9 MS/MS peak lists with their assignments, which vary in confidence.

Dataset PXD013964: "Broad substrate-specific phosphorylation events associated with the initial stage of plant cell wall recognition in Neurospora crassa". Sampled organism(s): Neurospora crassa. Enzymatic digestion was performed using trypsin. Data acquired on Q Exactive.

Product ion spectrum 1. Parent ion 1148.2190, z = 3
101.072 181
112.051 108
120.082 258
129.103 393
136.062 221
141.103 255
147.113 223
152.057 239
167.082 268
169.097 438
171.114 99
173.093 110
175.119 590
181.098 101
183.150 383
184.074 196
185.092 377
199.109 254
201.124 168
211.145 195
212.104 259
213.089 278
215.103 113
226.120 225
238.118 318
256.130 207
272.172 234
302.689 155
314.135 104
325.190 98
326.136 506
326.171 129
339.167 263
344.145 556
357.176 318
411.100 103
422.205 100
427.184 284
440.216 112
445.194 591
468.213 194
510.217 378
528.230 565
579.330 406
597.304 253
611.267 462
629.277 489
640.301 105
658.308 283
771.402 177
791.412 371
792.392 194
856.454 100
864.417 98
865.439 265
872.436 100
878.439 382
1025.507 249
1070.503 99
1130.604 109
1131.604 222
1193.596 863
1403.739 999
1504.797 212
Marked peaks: 1403.739 [y12+] | 1193.596 [y10+] | 445.194 [b4+] | 175.119 [y1+] | 528.230 [b5-H2O+] | 344.145 [b3+] | 326.136 [b3-H2O+] | 629.277 [b6-H2O+] | 169.097 [internal-AP] | 579.330 [y4+] | 183.150 [internal-PL-CO] | 878.439 [y7+] | 185.092 [internal-PS] | 791.412 [y6+] | 238.118 [internal-APS-H2O] | 357.176 [internal-TAPS] | 427.184 [b4-H2O+] | 213.089 [internal-PD] | 167.082 [internal-PS-H2O] | 865.439 [y15-NH3++] | 339.167 [y5-NH3++] | 120.082 [imm. F] | 141.103 [internal-AP-CO] | 199.109 [internal-PT] | 597.304 [y10++] | 1025.507 [y8+] | 1504.797 [y13+] | 256.130 [internal-APS] | 211.145 [internal-PL] | 101.072 [imm. Q] | 326.171 [internal-PDL] | 215.103 [b2+] | 173.093 [internal-TA] | 181.098 [internal-PT-H2O] | 1070.503 [b11-H3PO4+] | 171.114 [internal-PT-CO]
Call: (+42.01)-ATETTTAT(+79.97)PTAPSATTAEITPLPAFSPDLYQR
Posterior probability: 65%
Alternatives: (+42.01)-ATETTTATPT(+79.97)APSATTAEITPLPAFSPDLYQR 5%; anything else 30%
Localization is not certain.

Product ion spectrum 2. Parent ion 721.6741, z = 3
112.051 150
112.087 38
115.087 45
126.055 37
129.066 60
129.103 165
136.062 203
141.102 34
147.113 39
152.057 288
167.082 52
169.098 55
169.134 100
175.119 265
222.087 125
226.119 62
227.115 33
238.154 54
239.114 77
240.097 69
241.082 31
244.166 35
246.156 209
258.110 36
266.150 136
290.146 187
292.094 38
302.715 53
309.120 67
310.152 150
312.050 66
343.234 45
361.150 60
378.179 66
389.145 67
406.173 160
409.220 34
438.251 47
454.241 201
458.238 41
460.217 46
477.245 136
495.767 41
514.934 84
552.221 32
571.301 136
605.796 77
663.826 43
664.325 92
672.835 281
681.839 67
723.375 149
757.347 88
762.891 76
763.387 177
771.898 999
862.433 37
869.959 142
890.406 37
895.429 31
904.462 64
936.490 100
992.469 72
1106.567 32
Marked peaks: 771.898 [y15++] | 175.119 [y1+] | 763.387 [y15-NH3++] | 723.375 [y14++] | 869.959 [y17++] | 664.325 [y6+] | 762.891 [y15-H2O++] | 992.469 [y10+] | 240.097 [b2-H2O+] | 904.462 [y18-H3PO4++] | 458.238 [y4-H2O+] | 112.087 [imm. R-NH3] | 258.110 [b2+] | 241.082 [b2-NH3+] | 895.429 [y9+]
Call: EQS(+79.97)PVPPSRLPSGSSTTAER
Posterior probability: 90%

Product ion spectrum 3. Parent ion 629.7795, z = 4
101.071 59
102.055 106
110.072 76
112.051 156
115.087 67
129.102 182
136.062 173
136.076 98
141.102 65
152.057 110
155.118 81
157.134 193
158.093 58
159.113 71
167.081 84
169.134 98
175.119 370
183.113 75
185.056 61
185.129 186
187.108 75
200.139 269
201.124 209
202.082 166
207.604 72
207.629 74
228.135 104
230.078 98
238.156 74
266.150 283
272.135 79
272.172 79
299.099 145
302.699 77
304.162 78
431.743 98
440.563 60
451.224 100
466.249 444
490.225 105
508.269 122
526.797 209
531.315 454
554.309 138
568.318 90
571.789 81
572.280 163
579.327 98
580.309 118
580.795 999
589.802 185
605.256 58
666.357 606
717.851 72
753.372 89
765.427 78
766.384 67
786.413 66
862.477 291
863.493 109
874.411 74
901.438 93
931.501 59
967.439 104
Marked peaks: 175.119 [y1+] | 102.055 [imm. E] | 490.225 [y4+] | 967.439 [y17-H3PO4++] | 451.224 [y8++] | 136.076 [imm. Y] | 901.438 [y8+] | 304.162 [y2+] | 187.108 [b2+] | 874.411 [y15-H3PO4++] | 159.113 [a2+] | 605.256 [y5+] | 158.093 [y1-NH3+]
Call: VSNLAGESEYRPMT(+79.97)PAKDGEER
Posterior probability: 70%
Alternatives: VSNLAGES(+79.97)EYRPMTPAKDGEER 20%
Localization is not certain.

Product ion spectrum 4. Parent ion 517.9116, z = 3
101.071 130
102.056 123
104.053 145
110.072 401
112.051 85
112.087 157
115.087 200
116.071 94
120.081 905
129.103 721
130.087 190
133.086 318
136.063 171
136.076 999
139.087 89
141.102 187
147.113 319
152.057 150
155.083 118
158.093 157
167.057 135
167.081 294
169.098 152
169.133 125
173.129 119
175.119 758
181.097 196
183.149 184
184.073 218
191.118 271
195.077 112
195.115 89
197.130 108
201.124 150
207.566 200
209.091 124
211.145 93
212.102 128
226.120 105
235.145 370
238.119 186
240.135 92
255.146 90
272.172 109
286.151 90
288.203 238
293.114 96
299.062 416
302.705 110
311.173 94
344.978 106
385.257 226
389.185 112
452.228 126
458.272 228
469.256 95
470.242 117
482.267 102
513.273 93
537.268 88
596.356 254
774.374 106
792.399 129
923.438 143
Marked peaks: 120.081 [imm. F] | 175.119 [y1+] | 191.118 [a2+] | 596.356 [y5+] | 288.203 [y2+] | 385.257 [y3+] | 158.093 [y1-NH3+] | 112.087 [imm. R-NH3] | 389.185 [y6++] | 482.267 [y4-NH3+]
Call: AFDVSPAST(+79.97)PNPLR
Posterior probability: 50%
Alternatives: AFDVS(+79.97)PASTPNPLR 30%; AFDVSPAS(+79.97)TPNPLR 5%
Localization is not certain.

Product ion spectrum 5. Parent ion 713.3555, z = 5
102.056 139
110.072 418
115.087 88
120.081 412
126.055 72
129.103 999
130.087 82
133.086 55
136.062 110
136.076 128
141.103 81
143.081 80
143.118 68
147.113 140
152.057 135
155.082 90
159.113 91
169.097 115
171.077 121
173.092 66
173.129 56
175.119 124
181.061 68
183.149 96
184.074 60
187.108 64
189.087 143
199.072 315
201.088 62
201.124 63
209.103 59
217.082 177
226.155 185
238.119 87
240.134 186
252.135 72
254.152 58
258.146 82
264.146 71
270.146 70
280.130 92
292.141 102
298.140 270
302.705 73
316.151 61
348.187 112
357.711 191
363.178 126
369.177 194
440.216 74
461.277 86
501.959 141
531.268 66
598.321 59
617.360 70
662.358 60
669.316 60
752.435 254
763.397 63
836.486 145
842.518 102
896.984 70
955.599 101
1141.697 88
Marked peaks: 129.103 [y1-H2O+] | 110.072 [imm. H] | 199.072 [b2-H2O+] | 298.140 [b3-H2O+] | 752.435 [y16++] | 369.177 [b4-H2O+] | 357.711 [y8++] | 240.134 [internal-EK-H2O] | 226.155 [internal-KP] | 217.082 [b2+] | 836.486 [y18++] | 189.087 [a2+] | 501.959 [y16+++] | 147.113 [y1+] | 102.056 [a1+] | 363.178 [internal-APGH] | 169.097 [internal-PA] | 348.187 [y4+] | 842.518 [y9+] | 292.141 [internal-PGH] | 955.599 [y10+] | 155.082 [internal-PG] | 1141.697 [y12+] | 115.087 [internal-AA-CO] | 461.277 [y5+] | 258.146 [internal-EK] | 130.087 [y1-NH3+] | 141.103 [internal-PA-CO] | 143.081 [internal-AA] | 440.216 [b5-H2O+] | 617.360 [y7+] | 173.092 [internal-AE-CO] | 531.268 [internal-PAPGHA] | 187.108 [y2-NH3+] | 763.397 [y24+++] | 201.088 [internal-AE] | 316.151 [b3+] | 209.103 [internal-HA] | 254.152 [internal-PGV]
Call: ESVAAEKPKS(+79.97)PAPGHASS(+79.97)PAPGHASVIKPGVLGSGK
Posterior probability: 45%
Alternatives: ESVAAEKPKSPAPGHAS(+79.97)S(+79.97)PAPGHASVIKPGVLGSGK 35%; ESVAAEKPKS(+79.97)PAPGHAS(+79.97)SPAPGHASVIKPGVLGSGK 10%
Localization is not certain.

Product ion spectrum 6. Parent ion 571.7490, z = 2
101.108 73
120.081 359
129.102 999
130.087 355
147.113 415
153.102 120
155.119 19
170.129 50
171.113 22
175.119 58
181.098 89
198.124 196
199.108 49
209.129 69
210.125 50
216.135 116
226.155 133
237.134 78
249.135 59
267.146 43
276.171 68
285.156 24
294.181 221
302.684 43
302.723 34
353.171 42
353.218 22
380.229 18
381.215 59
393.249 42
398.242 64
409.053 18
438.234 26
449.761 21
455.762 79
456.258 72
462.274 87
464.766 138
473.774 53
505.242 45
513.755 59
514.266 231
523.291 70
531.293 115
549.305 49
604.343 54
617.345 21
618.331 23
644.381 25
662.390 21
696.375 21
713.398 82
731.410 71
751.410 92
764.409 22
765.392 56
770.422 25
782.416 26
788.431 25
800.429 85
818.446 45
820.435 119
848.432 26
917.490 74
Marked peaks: 129.102 [y1-H2O+] | 147.113 [y1+] | 120.081 [imm. F] | 130.087 [y1-NH3+] | 294.181 [y2+] | 198.124 [b2-H2O+] | 216.135 [b2+] | 462.274 [y4-H3PO4+] | 101.108 [a1+] | 276.171 [y2-H2O+] | 398.242 [b4-H3PO4+] | 199.108 [b2-NH3+] | 549.305 [y5-H3PO4+] | 393.249 [y3+] | 285.156 [b3-H3PO4+] | 662.390 [y6-H3PO4+]
Call: KSS(+79.97)ISS(+79.97)VFK
Posterior probability: 80%
Alternatives: KSS(+79.97)IS(+79.97)SVFK 15%; KS(+79.97)SISS(+79.97)VFK 5%
Localization is not certain.

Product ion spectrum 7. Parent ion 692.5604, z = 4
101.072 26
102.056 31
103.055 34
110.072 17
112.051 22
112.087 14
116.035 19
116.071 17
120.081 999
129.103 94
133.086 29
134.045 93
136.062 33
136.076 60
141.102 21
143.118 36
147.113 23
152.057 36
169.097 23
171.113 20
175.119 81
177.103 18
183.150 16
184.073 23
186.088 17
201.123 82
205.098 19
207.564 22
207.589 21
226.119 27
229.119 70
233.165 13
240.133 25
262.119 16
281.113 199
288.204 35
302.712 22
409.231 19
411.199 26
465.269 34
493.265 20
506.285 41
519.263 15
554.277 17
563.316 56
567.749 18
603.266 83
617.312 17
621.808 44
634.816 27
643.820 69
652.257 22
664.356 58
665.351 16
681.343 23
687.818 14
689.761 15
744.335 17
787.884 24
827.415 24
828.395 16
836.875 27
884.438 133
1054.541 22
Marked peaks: 884.438 [y8+] | 603.266 [b11-H3PO4++] | 175.119 [y1+] | 136.076 [imm. Y] | 664.356 [y6+] | 506.285 [y4+] | 226.119 [internal-GAP] | 836.875 [b17-H3PO4++] | 101.072 [imm. Q] | 411.199 [internal-PAGGQ] | 240.133 [internal-APA] | 827.415 [y7+] | 787.884 [y17-H2O++] | 1054.541 [y10+] | 652.257 [b11++] | 409.231 [y3+] | 567.749 [b10-H3PO4++] | 110.072 [imm. H] | 186.088 [internal-AGG] | 744.335 [b15-H3PO4++] | 519.263 [y10-NH3++] | 112.087 [imm. R-NH3]
Call: RS(+79.97)RT(+79.97)PMTGQGAPAGGQGIGYTGPPHR
Posterior probability: 45%
Alternatives: RSRT(+79.97)PMT(+79.97)GQGAPAGGQGIGYTGPPHR 30%; RS(+79.97)RTPMT(+79.97)GQGAPAGGQGIGYTGPPHR 15%
Localization is not certain.

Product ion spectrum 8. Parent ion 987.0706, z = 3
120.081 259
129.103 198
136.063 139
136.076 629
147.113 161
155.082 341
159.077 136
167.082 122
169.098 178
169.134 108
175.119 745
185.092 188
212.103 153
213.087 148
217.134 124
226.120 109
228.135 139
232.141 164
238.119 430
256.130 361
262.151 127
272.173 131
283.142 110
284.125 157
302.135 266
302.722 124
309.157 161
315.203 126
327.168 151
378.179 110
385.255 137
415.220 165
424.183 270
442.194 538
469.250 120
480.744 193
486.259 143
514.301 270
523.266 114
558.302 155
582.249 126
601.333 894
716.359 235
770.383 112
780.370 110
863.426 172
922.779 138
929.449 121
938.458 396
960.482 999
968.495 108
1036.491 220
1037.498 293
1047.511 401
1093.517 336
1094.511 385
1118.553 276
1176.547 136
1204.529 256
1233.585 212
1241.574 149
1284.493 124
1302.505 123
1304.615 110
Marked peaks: 960.482 [y8+] | 601.333 [y5+] | 175.119 [y1+] | 136.076 [imm. Y] | 442.194 [internal-PGTAD] | 238.119 [internal-PGT-H2O] | 1047.511 [y9+] | 256.130 [internal-PGT] | 1118.553 [y10+] | 514.301 [y4+] | 302.135 [internal-EAT] | 120.081 [imm. F] | 716.359 [y6+] | 1233.585 [y11+] | 480.744 [y8++] | 863.426 [y7+] | 284.125 [internal-EAT-H2O] | 327.168 [internal-PGTA] | 1302.505 [b11-H3PO4+] | 469.250 [b4-H3PO4+] | 770.383 [b7-H3PO4+] | 780.370 [y15++] | 1304.615 [y12+]
Call: RTQT(+79.97)EATSDS(+79.97)YPGTADASPFDSPLER
Posterior probability: 15%
Alternatives: RT(+79.97)QTEATSDS(+79.97)YPGTADASPFDSPLER 10%; RTQTEAT(+79.97)SDS(+79.97)YPGTADASPFDSPLER 10%; RTQTEATS(+79.97)DS(+79.97)YPGTADASPFDSPLER 10%; anything else 55%
Localization is not certain.

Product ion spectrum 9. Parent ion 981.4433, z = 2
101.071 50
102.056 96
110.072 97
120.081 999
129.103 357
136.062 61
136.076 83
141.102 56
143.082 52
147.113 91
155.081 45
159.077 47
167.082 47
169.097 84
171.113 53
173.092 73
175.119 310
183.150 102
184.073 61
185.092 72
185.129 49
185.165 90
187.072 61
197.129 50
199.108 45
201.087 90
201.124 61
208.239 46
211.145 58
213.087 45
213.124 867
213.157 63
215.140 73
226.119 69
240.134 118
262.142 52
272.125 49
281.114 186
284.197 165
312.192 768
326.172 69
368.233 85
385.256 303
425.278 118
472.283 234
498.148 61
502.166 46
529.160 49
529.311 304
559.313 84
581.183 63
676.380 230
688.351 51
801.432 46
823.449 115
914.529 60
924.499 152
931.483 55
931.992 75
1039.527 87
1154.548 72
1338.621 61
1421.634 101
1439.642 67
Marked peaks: 120.081 [imm. F] | 213.124 [b2+] | 312.192 [b3+] | 175.119 [y1+] | 529.311 [y5+] | 385.256 [y3+] | 472.283 [y4+] | 676.380 [y6+] | 284.197 [a3+] | 924.499 [y8+] | 425.278 [b4+] | 823.449 [y7+] | 183.150 [internal-PL-CO] | 1039.527 [y9+] | 368.233 [y3-NH3+] | 215.140 [internal-IT] | 1154.548 [y10+] | 185.092 [internal-SP] | 1439.642 [y13-H3PO4+] | 1338.621 [y12-H3PO4+] | 211.145 [internal-PL] | 197.129 [internal-IT-H2O] | 185.129 [a2+] | 167.082 [internal-SP-H2O]
Call: (+42.01)-AVVITS(+79.97)DDDTFFGSPLR
Posterior probability: 75%
Alternatives: (+42.01)-AVVIT(+79.97)SDDDTFFGSPLR 15%
Localization is not certain.